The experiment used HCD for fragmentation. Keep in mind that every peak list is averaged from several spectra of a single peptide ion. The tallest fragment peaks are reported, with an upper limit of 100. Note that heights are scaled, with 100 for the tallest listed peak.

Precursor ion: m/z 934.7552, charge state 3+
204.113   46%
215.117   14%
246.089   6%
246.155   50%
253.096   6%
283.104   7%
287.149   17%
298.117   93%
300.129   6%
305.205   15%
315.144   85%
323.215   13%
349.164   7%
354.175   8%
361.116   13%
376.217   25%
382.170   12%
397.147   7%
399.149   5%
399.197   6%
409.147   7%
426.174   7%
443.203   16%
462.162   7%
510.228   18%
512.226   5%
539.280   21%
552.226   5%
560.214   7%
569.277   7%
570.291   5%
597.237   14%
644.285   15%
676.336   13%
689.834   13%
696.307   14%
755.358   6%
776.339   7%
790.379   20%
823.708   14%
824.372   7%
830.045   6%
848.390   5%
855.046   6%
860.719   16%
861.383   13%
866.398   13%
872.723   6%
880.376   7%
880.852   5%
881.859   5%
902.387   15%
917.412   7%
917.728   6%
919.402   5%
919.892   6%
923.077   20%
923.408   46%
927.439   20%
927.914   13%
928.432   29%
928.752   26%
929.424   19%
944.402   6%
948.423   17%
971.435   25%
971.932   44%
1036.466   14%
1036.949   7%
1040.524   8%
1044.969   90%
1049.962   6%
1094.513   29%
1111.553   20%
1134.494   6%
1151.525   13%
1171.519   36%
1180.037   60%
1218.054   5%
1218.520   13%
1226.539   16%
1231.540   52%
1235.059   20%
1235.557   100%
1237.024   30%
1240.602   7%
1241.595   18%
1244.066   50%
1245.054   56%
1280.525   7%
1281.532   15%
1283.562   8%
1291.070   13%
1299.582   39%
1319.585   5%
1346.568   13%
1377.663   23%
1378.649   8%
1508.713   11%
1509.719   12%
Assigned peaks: 287.15: a2+, 298.12: b2-NH3+, 315.14: b2+, 376.22: y3+, 426.17: b3-NH3+, 443.20: b3+, 539.28: y4+, 552.23: int HNHY, 597.24: b5-H2O+, 676.34: y5+, 696.31: b6-H2O+, 790.38: y6+, 830.05: y21+++, 861.38: b7+, 872.72: y22+++, 881.86: b15++, 919.40: y15-NH3++, 919.89: y15-NH3++ iso1, 927.44: y7+, 927.91: y15++, 928.75: parent-H2O+++, 948.42: b8+, 971.44: y16++, 971.93: y16++ iso1, 1036.47: y17-NH3++, 1040.52: y8+, 1044.97: y17++, 1094.51: y18++, 1111.55: y9+, 1171.52: y20-H2O++, 1235.56: y21-H2O++, 1240.60: y10+, 1299.58: y22-H2O++, 1319.59: b22-H2O++, 1377.66: y11+, 1378.65: y11+ iso1, 1508.71: y12+, 1509.72: y12+ iso1
Putative peptide: WQQGN[Deamidated]VFSC[Carbamidomethyl]SVMHEALHNHYTQK
Probability: 55%
Also possible: WQQ[Deamidated]GNVFSC[Carbamidomethyl]SVMHEALHNHYTQK, 40%
The peaks do not settle the modification site.